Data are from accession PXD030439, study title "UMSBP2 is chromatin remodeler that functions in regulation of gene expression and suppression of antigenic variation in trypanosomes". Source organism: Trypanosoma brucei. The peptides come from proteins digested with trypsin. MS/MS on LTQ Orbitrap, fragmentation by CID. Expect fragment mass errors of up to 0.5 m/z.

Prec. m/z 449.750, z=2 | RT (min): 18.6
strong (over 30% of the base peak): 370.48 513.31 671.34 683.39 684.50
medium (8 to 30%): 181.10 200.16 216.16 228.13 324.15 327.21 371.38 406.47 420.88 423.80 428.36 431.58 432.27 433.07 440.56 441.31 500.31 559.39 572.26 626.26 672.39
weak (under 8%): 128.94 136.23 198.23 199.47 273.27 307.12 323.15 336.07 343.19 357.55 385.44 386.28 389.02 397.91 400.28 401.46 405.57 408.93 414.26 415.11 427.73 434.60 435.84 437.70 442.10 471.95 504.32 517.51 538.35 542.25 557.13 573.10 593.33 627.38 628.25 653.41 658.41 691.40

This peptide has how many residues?
The peptide is 8 residues long.

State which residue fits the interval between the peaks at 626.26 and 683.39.
Spacing 57.13 -> glycine (G), residue mass 57.02.

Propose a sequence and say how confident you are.
* SKGPWAPR | 0.99

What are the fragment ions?
ion	m/z
y6	683.39
y6 M+1	684.50
b4	370.48
b2	216.16
b4 M+1	371.38
y7^2	406.47
y5	626.26
y3	343.19
b2-H2O	198.23
b5-H2O	538.35
b3	273.27